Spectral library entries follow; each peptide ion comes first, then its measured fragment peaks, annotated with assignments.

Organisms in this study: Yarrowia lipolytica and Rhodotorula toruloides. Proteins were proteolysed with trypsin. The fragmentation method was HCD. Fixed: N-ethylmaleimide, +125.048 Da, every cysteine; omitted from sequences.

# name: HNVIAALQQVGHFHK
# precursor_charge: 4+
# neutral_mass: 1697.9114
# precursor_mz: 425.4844
m/z (Th)  intensity  ion
110.070  39  H immonium
131.117  15
136.074  98
175.117  20
200.107  16
215.138  8
218.635  16
223.106  29
225.122  10
239.112  42
242.148  24
249.158  18
251.149  12
252.107  27  b(2)
256.648  11
258.107  10
262.149  37
284.167  8  y(2)
333.166  26  b(3)-18
334.186  12
351.176  66  b(3)
352.196  47
367.682  12
376.194  65
376.687  89
385.200  28
399.208  53
417.718  9
431.238  9  y(3)
435.234  11
441.742  67
453.244  9
464.259  23  b(4)
465.280  15
473.236  11
481.750  26
482.242  33  y(8)-17^2+
490.754  12  y(8)^2+
495.261  11
512.291  56
522.265  15
523.271  28
528.940  23
535.296  29  b(5)
547.298  26  y(9)^2+
566.788  20
582.815  23  y(10)^2+
606.333  30  b(6)
617.326  26
618.333  27  y(11)^2+
625.321  17  y(5)
635.351  23
641.334  100
653.361  18
673.851  16
685.327  18
703.339  13
724.385  12  y(6)
752.370  21
769.394  73
798.410  19
816.420  15
852.444  10  y(7)
882.475  24
$$$$
Assignment confidence: 99%

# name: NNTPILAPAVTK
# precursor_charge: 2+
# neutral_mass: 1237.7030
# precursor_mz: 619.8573
m/z (Th)  intensity  ion
120.080  1
129.101  2  y(1)-18
136.074  2
147.112  2  y(1)
175.118  3
178.324  2
181.096  1
183.148  4  int. PI-28
184.070  3
195.040  1
199.179  4  int. IL-28
211.143  3  int. PI
212.065  13  b(2)-17
216.096  2  int. NT
227.173  2  int. IL
229.092  47  b(2)
248.159  4  y(2)
250.080  1
251.077  1
267.108  2
268.101  4
268.165  2  int. PAV
269.087  2
284.134  2
285.117  1
294.181  2  int. TPI-18
296.086  4
304.160  2
312.128  3  b(3)-18
312.190  1  int. TPI
313.112  9  b(3)-17
324.226  3  int. PIL
330.139  18  b(3)
395.263  3  int. PILA
433.203  3
455.291  15  y(9)^2+
464.216  1
496.732  1
496.810  17  y(10)-18^2+
505.814  6  y(10)^2+
515.318  22  y(5)
553.833  2  y(11)-18^2+
555.325  1
563.353  2  int. PILAPA
586.354  15  y(6)
602.338  7
602.831  3
610.275  1
610.852  5  p-18^2+
611.341  2  p-17^2+
662.419  4
699.438  19  y(7)
706.387  1  b(7)-18
734.372  1
763.468  3
774.236  1
812.521  8  y(8)
848.422  2
879.462  2
909.574  100  y(9)
966.566  1
1010.623  9  y(10)
1011.482  5
1124.580  1
$$$$
Assignment confidence: 99%

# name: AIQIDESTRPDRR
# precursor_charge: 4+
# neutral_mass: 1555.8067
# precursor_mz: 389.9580
m/z (Th)  intensity  ion
110.071  11
129.066  11
129.102  7
157.133  100  a(2)
166.113  17  y(2)^2+
175.119  42  y(1)
185.128  13  b(2)
187.090  15
196.144  21
197.128  50
204.134  10
214.154  16
225.123  6
235.093  12
245.076  7  int. DE
251.150  8
252.133  7
260.196  6
277.085  10
298.140  8
308.160  6
311.859  11
326.171  35
329.871  7
331.219  9  y(2)
333.188  19
333.508  24
339.425  18
339.512  12  y(8)^3+
363.139  7
366.189  9
372.158  8
377.854  22  y(9)^3+
415.549  8  y(10)^3+
426.219  7
432.221  13
435.237  12  y(7)-18^2+
435.731  14  y(7)-17^2+
444.243  20  y(7)^2+
446.227  23
446.558  32
452.231  49
452.560  87
469.741  6
488.230  6
490.756  7
491.246  8
499.286  8
499.759  23  y(8)-18^2+
500.253  12  y(8)-17^2+
508.764  21  y(8)^2+
517.297  26
536.262  16
545.265  6
548.270  6
548.760  10
557.272  60  y(9)-18^2+
557.767  31  y(9)-17^2+
566.277  73  y(9)^2+
613.818  7  y(10)-18^2+
614.307  7  y(10)-17^2+
648.335  53
801.333  13
957.427  8
$$$$
Assignment confidence: 99%